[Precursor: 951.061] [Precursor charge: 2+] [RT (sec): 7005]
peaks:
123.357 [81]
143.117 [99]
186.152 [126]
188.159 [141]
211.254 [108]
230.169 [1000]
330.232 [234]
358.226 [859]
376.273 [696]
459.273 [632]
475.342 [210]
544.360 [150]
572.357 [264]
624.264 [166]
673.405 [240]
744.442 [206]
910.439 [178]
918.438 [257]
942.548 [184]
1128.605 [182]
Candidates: {"[+229.1629]-QTITAQNAAVQAVK[+229.1629]": "99%"}
Mods: a TMT 6/10/11-plex tag on the N-terminus and a TMT 6/10/11-plex tag on K14 | Calculated mass: 1900.1148 Da | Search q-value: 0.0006 | Observed mass: 1900.107 Da
Fragment ions: 230.169 -> cleaved tag | 358.226 -> b1 | 376.273 -> y1 | 459.273 -> b2 | 572.357 -> b3 | 673.405 -> b4 | 330.232 -> a1 | 475.342 -> y2 | 744.442 -> b5 | 942.548 -> precursor-NH3^2 | 1128.605 -> b9 | 544.360 -> a3

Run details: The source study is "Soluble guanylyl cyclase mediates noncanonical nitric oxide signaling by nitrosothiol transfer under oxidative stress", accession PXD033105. The study covers Mus musculus and Rattus norvegicus. Proteins digested with trypsin, TMT 10-plex labelled, pooled, high-pH RP fractionated; biotinylated (formerly S-nitrosated) peptides enriched by avidin affinity; nano-LC C18 on Orbitrap, data-dependent CID MS/MS. Protein cleavage by trypsin. Measurements were performed with Q Exactive HF as the instrument.